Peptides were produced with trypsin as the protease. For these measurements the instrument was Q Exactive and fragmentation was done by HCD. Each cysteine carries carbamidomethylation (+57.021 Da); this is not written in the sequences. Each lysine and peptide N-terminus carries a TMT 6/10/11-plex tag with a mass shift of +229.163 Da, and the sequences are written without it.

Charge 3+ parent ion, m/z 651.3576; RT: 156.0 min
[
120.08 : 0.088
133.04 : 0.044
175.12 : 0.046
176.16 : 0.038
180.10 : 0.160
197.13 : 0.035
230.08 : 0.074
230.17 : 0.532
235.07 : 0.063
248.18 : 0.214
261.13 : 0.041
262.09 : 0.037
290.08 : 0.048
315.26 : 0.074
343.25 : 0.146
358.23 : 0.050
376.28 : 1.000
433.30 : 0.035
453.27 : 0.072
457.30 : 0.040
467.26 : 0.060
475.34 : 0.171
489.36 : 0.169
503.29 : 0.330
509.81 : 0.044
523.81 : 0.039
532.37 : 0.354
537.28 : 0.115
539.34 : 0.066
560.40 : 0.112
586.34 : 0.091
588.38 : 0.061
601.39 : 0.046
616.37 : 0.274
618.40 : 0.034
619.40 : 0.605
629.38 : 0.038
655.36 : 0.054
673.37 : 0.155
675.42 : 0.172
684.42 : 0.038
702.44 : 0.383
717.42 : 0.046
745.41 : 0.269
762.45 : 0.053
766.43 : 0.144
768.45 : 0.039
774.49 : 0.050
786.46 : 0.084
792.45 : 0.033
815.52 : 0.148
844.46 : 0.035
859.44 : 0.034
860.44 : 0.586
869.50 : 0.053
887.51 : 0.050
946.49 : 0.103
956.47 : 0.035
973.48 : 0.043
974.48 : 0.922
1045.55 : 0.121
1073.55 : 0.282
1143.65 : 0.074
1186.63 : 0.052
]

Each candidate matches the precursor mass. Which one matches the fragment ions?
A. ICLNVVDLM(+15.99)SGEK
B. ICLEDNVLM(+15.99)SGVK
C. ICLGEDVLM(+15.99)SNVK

Option B: ICLEDNVLM(+15.99)SGVK. b and y ions matched: 4 for A, 13 for B and 5 for C.

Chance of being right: 99%
Fragment assignments: imm(C(cam)) (133.04), int DN (230.08), whole tag (230.17), int M(+15.99)S (235.07), int LM(+15.99) (261.13), a1 (315.26), b1 (343.25), y1 (376.28), y2 (475.34), b2 (503.29), y3 (532.37), y12(3+) (537.28), a3 (588.38), y4-H2O (601.39), b3 (616.37), y4 (619.40), y5-CH4SO (702.44), a4 (717.42), b4 (745.41), y5 (766.43), y6-CH4SO (815.52), b5 (860.44), a6 (946.49), b6-H2O (956.47), b6 (974.48), a7 (1045.55), b7 (1073.55), y9-CH4SO (1143.65), b8 (1186.63)